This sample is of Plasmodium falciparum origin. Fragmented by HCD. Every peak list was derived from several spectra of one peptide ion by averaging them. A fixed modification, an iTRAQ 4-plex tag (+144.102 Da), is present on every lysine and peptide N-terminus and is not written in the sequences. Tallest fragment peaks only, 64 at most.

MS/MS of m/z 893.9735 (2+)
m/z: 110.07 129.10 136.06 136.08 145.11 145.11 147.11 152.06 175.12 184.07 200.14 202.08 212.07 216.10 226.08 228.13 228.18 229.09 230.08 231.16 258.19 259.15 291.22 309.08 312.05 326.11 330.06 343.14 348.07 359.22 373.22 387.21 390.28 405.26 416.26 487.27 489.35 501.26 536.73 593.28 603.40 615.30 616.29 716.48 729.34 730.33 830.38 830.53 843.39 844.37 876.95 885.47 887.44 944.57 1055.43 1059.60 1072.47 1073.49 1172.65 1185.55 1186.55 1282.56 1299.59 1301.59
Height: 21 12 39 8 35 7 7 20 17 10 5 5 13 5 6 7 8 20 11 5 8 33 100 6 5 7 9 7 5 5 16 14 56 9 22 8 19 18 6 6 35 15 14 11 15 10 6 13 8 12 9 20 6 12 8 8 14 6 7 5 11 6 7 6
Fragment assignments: 291.22 -> y(1); 390.28 -> y(2); 489.35 -> y(3); 603.40 -> y(4); 716.48 -> y(5); 830.53 -> y(6); 944.57 -> y(7); 1172.65 -> y(9); 259.15 -> b(1); 387.21 -> b(2); 501.26 -> b(3); 615.30 -> b(4); 729.34 -> b(5); 843.39 -> b(6); 231.16 -> a(1); 359.22 -> a(2); 885.47 -> precursor-NH3²⁺; 200.14 -> int. NI-CO; 228.13 -> int. NI; 229.09 -> int. NN; 343.14 -> int. NNN; 145.11 -> intact tag
Top candidate: NQNNNNNNINVVK (firm)
Modifications: only the fixed ones